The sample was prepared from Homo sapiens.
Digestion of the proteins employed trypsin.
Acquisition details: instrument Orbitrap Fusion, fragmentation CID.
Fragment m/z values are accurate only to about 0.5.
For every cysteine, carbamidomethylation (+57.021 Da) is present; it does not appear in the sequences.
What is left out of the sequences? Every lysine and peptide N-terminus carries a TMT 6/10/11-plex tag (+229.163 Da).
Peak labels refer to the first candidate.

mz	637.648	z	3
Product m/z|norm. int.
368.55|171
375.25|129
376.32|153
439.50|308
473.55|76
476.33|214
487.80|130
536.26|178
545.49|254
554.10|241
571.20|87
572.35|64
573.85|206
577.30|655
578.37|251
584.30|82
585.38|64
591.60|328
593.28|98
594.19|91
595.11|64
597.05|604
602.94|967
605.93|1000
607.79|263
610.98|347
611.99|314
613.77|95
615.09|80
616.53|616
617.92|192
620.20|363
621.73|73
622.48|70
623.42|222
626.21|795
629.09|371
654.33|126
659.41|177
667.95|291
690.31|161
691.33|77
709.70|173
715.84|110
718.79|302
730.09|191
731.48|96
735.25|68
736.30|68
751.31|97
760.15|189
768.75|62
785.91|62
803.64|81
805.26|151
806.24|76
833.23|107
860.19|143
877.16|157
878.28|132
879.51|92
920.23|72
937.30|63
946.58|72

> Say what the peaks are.
  375.25 y3
  476.33 y4
  545.49 b3
  554.10 b8++
  577.30 y5
  578.37 y5 M+1
  591.60 y10++
  616.53 b4
  667.95 b10++
  690.31 y6
  691.33 y6 M+1
  718.79 b11++
  803.64 b13-H2O++

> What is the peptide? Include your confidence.
  IDSANM(ox)NDDITTSLR, probability 99%

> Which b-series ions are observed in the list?
b3, b4, b8, b10 and b11.

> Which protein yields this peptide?
Exosome complex exonuclease RRP44 (DIS3, Q9Y2L1), residues 597 to 611.

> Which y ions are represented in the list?
y3, y4, y5, y6 and y10.

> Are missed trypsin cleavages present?
None present.